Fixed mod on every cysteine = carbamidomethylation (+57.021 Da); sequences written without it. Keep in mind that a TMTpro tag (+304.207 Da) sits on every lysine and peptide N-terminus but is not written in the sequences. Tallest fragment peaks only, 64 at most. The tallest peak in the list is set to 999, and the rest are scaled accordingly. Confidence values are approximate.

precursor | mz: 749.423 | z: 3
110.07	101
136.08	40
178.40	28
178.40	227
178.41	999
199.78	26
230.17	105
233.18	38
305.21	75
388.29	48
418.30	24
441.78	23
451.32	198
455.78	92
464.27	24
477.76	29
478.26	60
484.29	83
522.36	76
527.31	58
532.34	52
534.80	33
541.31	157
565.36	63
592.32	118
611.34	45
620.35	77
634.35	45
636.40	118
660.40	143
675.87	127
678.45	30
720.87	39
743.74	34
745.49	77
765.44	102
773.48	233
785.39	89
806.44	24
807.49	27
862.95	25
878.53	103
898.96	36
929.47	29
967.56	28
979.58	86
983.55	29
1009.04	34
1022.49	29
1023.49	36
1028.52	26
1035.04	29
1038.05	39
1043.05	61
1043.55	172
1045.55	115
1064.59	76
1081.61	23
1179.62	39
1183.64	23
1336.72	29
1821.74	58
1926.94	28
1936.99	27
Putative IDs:
1. LNAGLHGNWTLENAK (0.99)
Chemical formula: C88[13C]14H162N24[15N]4O28
Calculated monoisotopic mass: 2245.2464 Da
Bonds covered: 13 of 14
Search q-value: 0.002
Source protein: ATP-dependent RNA helicase A (DHX9, Q08211)
Observed mass: 2245.247 Da
Peptide ends: one end was not made by the enzyme
Identified fragments: 773.48 is b5; 451.32 is y1; 541.31 is b8^2; 660.40 is b4; 675.87 is b10-18^2; 636.40 is y3; 878.53 is y5; 765.44 is y4; 110.07 is imm. H; 455.78 is b6^2; 979.58 is y6; 484.29 is b7^2; 745.49 is a5; 522.36 is y2; 305.21 is intact tag; 532.34 is b2; 634.35 is b9^2; 743.74 is precursor-17^3; 1336.72 is y9; 967.56 is b7; 862.95 is b13^2; 418.30 is b1; 1081.61 is b8

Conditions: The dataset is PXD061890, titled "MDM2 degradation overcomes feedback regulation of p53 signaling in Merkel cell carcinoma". This sample is of Homo sapiens origin. Proteins were cut into peptides with trypsin. Acquired on Orbitrap Fusion Lumos with HCD.